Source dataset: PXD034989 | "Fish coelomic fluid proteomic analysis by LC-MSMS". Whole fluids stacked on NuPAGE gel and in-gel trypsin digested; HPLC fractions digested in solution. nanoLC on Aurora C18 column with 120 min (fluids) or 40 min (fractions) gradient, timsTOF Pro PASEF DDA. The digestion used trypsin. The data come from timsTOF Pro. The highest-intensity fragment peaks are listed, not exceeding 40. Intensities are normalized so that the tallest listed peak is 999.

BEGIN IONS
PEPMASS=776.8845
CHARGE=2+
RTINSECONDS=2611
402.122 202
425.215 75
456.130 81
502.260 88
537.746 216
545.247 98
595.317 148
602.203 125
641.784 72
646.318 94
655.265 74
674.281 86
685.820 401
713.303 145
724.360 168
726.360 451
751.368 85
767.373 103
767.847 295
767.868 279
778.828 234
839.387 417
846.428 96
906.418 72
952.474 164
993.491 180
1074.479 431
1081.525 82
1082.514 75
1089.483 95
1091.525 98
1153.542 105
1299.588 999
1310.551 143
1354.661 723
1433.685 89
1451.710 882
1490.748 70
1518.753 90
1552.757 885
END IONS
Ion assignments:
mz,ion
846.428,y8+
993.491,y9+
1354.661,y12+
1451.710,y13+
726.360,y13++
1074.479,b10-NH3+
1552.757,prec+
Putative peptide: TPPTYFGNNVSVEK
Confidence: 90%
Modified residues: none
Chemical formula: C70H105N17O23
Mass error: -1.6 ppm
Matched intensity: 40%
Bonds covered: 4 of 13
Protein: alpha-N-acetylgalactosaminide alpha-2,6-sialyltransferase (st6galnac, A0A1S3SUX9)
Residues whose order the peaks leave open: P3-Y5, G7-K14